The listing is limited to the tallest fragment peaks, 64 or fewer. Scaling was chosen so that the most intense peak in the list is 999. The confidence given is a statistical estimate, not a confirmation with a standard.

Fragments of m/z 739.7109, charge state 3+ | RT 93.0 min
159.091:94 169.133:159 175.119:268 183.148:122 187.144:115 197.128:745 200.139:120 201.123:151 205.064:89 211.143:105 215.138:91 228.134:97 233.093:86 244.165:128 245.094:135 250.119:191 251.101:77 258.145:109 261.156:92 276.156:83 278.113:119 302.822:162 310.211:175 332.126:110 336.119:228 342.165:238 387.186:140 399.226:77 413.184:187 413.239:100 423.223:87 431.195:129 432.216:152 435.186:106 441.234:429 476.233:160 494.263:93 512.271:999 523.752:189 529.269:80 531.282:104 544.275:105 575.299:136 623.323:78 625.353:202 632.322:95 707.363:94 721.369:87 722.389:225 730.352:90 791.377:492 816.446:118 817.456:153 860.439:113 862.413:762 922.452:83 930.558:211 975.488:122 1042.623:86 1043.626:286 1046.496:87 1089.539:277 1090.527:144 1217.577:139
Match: [+42.0106]-LGIPMSVLM[+15.9949]GANIASEVAEEK
Est. probability: 0.35
Alternatives: none in contention
Peak labels: 862.413: y8, 791.377: y7, 1089.539: y10, 722.389: b7-H2O, 476.233: y4, 387.186: y3-H2O, 1217.577: y12, 575.299: y5, 975.488: y9, 258.145: y2-H2O, 730.352: y14-H2O++, 276.156: y2, 623.323: b6-H2O

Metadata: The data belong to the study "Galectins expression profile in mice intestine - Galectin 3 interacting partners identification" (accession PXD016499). Sample from Mus musculus. The protease used was trypsin. Fragmentation by HCD.